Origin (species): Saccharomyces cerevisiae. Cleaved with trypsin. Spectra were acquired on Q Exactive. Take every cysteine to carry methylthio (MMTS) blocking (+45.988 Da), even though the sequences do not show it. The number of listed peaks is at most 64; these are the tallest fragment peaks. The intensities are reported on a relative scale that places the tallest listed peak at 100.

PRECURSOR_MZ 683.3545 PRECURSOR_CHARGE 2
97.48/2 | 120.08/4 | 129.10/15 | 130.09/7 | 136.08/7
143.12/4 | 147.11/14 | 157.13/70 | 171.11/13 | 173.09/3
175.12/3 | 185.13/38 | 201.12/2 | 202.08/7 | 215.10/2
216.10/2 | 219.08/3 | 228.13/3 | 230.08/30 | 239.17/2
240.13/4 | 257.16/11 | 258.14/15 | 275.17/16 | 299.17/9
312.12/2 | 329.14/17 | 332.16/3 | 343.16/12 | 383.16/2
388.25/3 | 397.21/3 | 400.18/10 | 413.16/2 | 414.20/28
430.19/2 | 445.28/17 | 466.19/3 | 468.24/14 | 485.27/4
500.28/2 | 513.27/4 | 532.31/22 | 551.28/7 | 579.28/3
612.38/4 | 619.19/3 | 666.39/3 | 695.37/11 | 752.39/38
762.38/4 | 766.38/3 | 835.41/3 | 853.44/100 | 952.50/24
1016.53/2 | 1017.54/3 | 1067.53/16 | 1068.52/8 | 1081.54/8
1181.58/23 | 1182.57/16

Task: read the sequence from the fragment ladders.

Precursor m/z 683.3545, charge 2+, neutral mass 1364.694 Da.

The y ladder begins at 19.018 (water plus a proton) and is read from the C-terminus:
y1 147.11: +128.09 = K
y2 275.17: +128.06 = Q
y3 388.25: +113.08 = L/I
y4 445.28: +57.03 = G
y5 532.31: +87.03 = S
y6 695.37: +163.06 = Y
y7 752.39: +57.02 = G
y8 853.44: +101.05 = T
y9 952.50: +99.06 = V
y10 1067.53: +115.03 = D
y11 1181.58: +114.05 = N
From the final y ion to the whole peptide (MH+): 184.12 = possibly A + L/I

Reading the b ions from the N-terminus, with a proton (1.007) as the start:
b2 185.13: +184.12 = possibly A + L/I
b3 299.17: +114.04 = N
b4 414.20: +115.03 = D
b5 513.27: +99.07 = V

Combined: [gap 184.12]NDVTGYSGLQK. These steps give only the mass of each gap. Each L may be isoleucine.

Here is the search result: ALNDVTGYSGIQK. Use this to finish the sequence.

184.12 = AL (calculated 184.121)
Its calculated mass is 1364.694 Da, and the precursor gives 1364.694.

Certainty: confident, 99%
Explained peaks: y1-H2O = 129.10, y1-NH3 = 130.09, Y immonium = 136.08, internal GI-CO = 143.12, y1 = 147.11, a2 = 157.13, internal GI = 171.11, b2 = 185.13, internal VT = 201.12, internal ND-CO = 202.08, internal DV = 215.10, internal LN = 228.13, internal ND = 230.08, y2-H2O = 257.16, y2-NH3 = 258.14, y2 = 275.17, b3 = 299.17, internal NDV = 329.14, internal LND = 343.16, y3 = 388.25, b4 = 414.20, y4 = 445.28, y9-NH3++ = 468.24, a5 = 485.27, b5 = 513.27, y5 = 532.31, y6 = 695.37, y7 = 752.39, y8 = 853.44, y9 = 952.50, y10 = 1067.53, y11 = 1181.58